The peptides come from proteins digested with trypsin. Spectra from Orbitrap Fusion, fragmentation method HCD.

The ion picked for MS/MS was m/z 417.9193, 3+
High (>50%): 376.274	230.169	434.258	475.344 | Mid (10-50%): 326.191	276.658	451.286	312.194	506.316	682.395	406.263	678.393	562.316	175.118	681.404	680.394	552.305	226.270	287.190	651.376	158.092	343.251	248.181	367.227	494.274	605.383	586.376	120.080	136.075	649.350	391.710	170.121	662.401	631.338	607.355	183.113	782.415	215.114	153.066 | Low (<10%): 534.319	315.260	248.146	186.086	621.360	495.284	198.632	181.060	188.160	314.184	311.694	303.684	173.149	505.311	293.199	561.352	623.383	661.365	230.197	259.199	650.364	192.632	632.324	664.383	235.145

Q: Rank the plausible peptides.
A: [+229.1629]-GFQSQVK[+229.1629] 0.99

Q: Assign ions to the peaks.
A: y(1) = 376.274; tag ion = 230.169; b(2) = 434.258; y(2) = 475.344; a(2) = 406.263; b(3) = 562.316; b(1) = 287.190; y(3)-NH3 = 586.376; immonium F = 120.080; b(4) = 649.350; b(4)-H2O = 631.338; a(3) = 534.319; a(1) = 259.199; b(4)-NH3 = 632.324

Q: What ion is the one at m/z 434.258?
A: Peak at m/z 434.258, assigned b(2): the first 2 residues (GF), charge 1+.

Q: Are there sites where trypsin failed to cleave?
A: No, none.

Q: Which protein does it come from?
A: Ribosomal RNA-processing protein 8 (RRP8, O43159), residues 283 to 289.